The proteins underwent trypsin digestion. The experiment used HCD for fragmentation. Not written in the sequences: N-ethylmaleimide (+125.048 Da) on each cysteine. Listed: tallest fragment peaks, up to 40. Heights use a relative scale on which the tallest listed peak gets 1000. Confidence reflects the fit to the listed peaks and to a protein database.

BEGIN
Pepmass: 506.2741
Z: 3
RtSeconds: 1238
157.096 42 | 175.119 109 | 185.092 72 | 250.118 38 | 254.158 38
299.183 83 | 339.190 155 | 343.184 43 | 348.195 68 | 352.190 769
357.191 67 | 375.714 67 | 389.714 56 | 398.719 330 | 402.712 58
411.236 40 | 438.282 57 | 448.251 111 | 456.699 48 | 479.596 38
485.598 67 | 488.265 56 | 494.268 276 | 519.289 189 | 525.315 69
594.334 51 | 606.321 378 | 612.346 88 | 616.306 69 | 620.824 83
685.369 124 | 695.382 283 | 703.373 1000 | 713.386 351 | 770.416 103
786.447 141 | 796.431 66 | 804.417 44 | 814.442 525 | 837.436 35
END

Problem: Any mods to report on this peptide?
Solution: No, none to report.

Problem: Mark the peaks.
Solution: 175.119 [y1+] | 448.251 [y4+] | 519.289 [y5+] | 606.321 [y6+] | 703.373 [y7+] | 352.190 [y7++] | 804.417 [y8+] | 402.712 [y8++] | 254.158 [b2+] | 438.282 [b4+] | 525.315 [b5+] | 612.346 [b6+] | 713.386 [b7+] | 814.442 [b8+] | 685.369 [y7-H2O+] | 343.184 [y7-H2O++] | 594.334 [b6-H2O+] | 695.382 [b7-H2O+] | 348.195 [b7-H2O++] | 796.431 [b8-H2O+] | 398.719 [b8-H2O++] | 786.447 [a8+] | 157.096 [internal PS-CO] | 185.092 [internal PS]

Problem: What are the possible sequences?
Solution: RPLASSTTPSATTAR
Assignment confidence: 0.99
Close rivals: none

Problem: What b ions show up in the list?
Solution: b2, b4, b5, b6, b7 and b8.